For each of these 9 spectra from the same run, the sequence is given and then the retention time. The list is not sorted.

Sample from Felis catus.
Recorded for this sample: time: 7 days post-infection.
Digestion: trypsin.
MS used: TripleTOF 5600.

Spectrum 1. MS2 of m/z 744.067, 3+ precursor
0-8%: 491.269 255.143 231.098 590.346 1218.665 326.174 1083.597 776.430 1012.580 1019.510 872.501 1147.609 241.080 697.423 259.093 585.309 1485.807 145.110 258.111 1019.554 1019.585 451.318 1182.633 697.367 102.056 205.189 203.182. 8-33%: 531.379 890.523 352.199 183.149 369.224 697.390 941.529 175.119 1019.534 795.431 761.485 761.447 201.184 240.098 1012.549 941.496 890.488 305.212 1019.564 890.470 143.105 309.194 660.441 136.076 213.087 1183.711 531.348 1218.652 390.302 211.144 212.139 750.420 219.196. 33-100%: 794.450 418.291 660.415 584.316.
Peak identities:
- 175.12: y1
- 369.22: y3
- 584.32: y6
- 697.39: y7
- 794.45: y8
- 941.53: y9
- 1012.55: y10
- 1083.60: y11
- 418.29: b1
- 531.38: b2
- 660.42: b3
- 761.49: b4
- 890.52: b5
- 1019.55: b6
- 1147.61: b7
- 1218.65: b8
- 255.14: y2-NH3
- 352.20: y3-NH3
- 776.43: y8-H2O
- 872.50: b5-H2O
- 390.30: a1
- 183.15: int PL-CO
- 211.14: int PL
- 213.09: int ET-H2O
- 231.10: int ET
- 241.08: int EE-H2O
- 259.09: int EE
- 102.06: E immonium
- 305.21: whole tag
Best hit: [iTRAQ8plex]-LLETEEQAAFPLGGTPPR
Probability correct: 99%
Retention time: 42.0 min

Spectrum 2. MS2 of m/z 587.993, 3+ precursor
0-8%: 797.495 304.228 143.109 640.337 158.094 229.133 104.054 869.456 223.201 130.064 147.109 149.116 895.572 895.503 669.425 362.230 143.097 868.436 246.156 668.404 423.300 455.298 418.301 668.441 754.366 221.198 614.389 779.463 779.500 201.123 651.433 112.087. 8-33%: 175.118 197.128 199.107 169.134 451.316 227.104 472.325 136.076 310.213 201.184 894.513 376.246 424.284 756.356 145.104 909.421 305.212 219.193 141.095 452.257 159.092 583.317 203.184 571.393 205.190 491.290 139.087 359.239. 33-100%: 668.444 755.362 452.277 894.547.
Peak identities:
- 175.12: y1
- 246.16: y2
- 359.24: y3
- 472.33: y4
- 571.39: y5
- 668.44: y6
- 797.50: y7
- 894.55: y8
- 452.28: b1
- 583.32: b2
- 640.34: b3
- 755.36: b4
- 158.09: y1-NH3
- 229.13: y2-NH3
- 455.30: y4-NH3
- 779.46: y7-H2O
- 424.28: a1
- 169.13: int PV-CO
- 197.13: int PV
- 199.11: int PE-CO
- 227.10: int PE
- 310.21: int PVL
- 104.05: M immonium
- 112.09: R-NH3 immonium
- 305.21: whole tag
Best hit: [iTRAQ8plex]-FMGDLPEPVLLAR
Probability correct: 90%
Retention time: 48.8 min

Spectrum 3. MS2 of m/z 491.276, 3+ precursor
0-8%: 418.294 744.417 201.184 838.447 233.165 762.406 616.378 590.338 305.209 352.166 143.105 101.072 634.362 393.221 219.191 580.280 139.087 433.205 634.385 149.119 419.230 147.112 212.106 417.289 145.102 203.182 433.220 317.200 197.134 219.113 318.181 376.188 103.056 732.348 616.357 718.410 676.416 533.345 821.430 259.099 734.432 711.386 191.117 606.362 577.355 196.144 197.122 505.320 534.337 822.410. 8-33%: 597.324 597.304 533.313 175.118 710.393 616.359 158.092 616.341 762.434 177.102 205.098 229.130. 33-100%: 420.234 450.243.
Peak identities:
- 175.12: y1
- 393.22: y3
- 450.24: y4
- 597.32: y5
- 710.39: y6
- 838.45: y7
- 420.23: b1
- 533.31: b2
- 634.36: b3
- 762.43: b4
- 158.09: y1-NH3
- 229.13: y2-NH3
- 376.19: y3-NH3
- 433.22: y4-NH3
- 580.28: y5-NH3
- 821.43: y7-NH3
- 616.36: b3-H2O
- 744.42: b4-H2O
- 505.32: a2
- 606.36: a3
- 734.43: a4
- 177.10: int FG-CO
- 191.12: int FA-CO
- 205.10: int FG
- 219.11: int FA
- 318.18: int LFG
- 352.17: int FGF
- 305.21: whole tag
Best hit: [iTRAQ8plex]-DLTQLFGFAR
Probability correct: 99%
Retention time: 47.5 min

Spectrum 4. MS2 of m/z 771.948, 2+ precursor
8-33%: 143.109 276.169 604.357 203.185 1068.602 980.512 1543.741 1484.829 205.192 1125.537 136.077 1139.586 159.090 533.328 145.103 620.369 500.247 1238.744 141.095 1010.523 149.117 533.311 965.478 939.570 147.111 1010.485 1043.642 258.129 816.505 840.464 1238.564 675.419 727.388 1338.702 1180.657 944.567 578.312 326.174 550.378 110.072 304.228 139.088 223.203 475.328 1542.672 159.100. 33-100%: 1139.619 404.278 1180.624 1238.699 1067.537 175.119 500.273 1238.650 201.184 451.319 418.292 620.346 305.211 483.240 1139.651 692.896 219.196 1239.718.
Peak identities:
- 175.12: y1
- 500.27: y4
- 727.39: y6
- 840.46: y7
- 1068.60: y9
- 1139.62: y10
- 404.28: b1
- 604.36: b3
- 816.51: b5
- 944.57: b6
- 1043.64: b7
- 483.24: y4-NH3
- 305.21: whole tag
Best hit: [iTRAQ8plex]-VAEVLQVPPMR
Probability correct: 99%
Retention time: 38.0 min

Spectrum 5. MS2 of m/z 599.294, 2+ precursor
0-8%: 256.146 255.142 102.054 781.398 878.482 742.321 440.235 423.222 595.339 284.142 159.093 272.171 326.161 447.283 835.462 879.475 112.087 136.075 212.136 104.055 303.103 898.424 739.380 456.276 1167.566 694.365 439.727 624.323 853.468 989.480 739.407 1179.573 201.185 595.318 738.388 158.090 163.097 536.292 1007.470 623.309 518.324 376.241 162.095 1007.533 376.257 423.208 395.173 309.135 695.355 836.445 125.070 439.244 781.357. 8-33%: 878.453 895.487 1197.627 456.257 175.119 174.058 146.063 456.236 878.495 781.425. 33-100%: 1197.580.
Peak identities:
- 175.12: y1
- 272.17: y2
- 456.26: y4
- 895.49: y7
- 174.06: b1
- 303.10: b2
- 742.32: b5
- 158.09: y1-NH3
- 255.14: y2-NH3
- 595.34: y5-NH3
- 781.40: y6-NH3
- 878.45: y7-NH3
- 439.24: y7-H2O²⁺
- 439.73: y7-NH3²⁺
- 146.06: a1
- 1197.58: parent
- 624.32: int PWRPS
- 102.05: E immonium
- 104.06: M immonium
- 112.09: R-NH3 immonium
- 159.09: W immonium
Best hit: [Acetyl]-MEPWRPSPR
Probability correct: 99%
Retention time: 26.1 min

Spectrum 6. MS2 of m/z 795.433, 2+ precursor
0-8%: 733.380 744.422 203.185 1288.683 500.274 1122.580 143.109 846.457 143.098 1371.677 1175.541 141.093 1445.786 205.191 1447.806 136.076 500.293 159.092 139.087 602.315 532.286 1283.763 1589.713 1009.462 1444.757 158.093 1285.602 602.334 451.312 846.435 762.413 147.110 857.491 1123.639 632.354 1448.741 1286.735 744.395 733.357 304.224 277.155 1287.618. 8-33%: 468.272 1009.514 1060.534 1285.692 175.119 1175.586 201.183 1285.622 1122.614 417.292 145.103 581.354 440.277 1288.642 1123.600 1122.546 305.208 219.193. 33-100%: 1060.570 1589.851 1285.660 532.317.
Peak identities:
- 175.12: y1
- 602.33: y5
- 733.36: y6
- 846.46: y7
- 1009.51: y8
- 1122.61: y9
- 468.27: b1
- 581.35: b2
- 744.42: b3
- 857.49: b4
- 1286.74: b8
- 158.09: y1-NH3
- 440.28: a1
- 136.08: Y immonium
Best hit: [iTRAQ8plex]-YIYIMGIQER
Probability correct: 99%
Retention time: 40.2 min

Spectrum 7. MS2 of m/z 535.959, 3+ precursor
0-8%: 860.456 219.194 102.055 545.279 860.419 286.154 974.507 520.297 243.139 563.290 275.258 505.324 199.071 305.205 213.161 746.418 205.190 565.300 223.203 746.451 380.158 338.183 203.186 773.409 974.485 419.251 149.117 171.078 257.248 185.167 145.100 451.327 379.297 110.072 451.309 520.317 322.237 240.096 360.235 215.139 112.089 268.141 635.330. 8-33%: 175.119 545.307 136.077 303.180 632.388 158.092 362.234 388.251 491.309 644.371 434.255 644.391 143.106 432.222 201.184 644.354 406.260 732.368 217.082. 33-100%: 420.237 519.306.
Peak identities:
- 175.12: y1
- 303.18: y2
- 432.22: y3
- 545.31: y4
- 644.37: y5
- 773.41: y6
- 860.46: y7
- 974.49: y8
- 420.24: b1
- 519.31: b2
- 632.39: b3
- 158.09: y1-NH3
- 286.15: y2-NH3
- 491.31: a2
- 199.07: int SE-H2O
- 213.16: int VL
- 217.08: int SE
- 102.06: E immonium
Best hit: [iTRAQ8plex]-DVLNSEVLEQR
Probability correct: 99%
Retention time: 29.2 min

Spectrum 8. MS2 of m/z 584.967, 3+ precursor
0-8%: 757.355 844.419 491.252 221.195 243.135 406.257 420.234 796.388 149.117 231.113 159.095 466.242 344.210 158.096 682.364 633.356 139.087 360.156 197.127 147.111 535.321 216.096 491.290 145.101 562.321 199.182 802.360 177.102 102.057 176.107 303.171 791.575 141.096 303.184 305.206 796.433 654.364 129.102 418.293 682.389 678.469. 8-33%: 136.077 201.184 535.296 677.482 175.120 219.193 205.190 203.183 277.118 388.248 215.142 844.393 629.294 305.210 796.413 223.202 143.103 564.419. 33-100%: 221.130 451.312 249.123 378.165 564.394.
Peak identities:
- 175.12: y1
- 303.17: y2
- 466.24: y3
- 629.29: y4
- 757.36: y5
- 844.39: y6
- 406.26: b1
- 535.30: b2
- 682.36: b3
- 796.41: b4
- 654.36: a3
- 136.08: Y immonium
- 305.21: whole tag
Best hit: [iTRAQ8plex]-TEFNLSQYYQR
Probability correct: 99%
Retention time: 33.7 min

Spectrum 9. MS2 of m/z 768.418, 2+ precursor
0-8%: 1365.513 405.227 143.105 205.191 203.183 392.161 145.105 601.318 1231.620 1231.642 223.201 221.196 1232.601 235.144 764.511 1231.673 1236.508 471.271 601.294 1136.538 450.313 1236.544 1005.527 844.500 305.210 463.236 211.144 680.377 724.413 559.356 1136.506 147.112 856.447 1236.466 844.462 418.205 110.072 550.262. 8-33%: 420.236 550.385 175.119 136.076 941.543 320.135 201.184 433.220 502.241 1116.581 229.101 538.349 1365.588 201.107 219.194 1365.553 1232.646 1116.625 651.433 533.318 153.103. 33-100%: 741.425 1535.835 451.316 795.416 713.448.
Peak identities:
- 175.12: y1
- 418.21: y3
- 741.43: y6
- 856.45: y7
- 1116.63: y9
- 420.24: b1
- 533.32: b2
- 795.42: b4
- 1535.84: parent
- 305.21: whole tag
Best hit: [iTRAQ8plex]-DLFDPIIQDR
Probability correct: 99%
Retention time: 38.8 min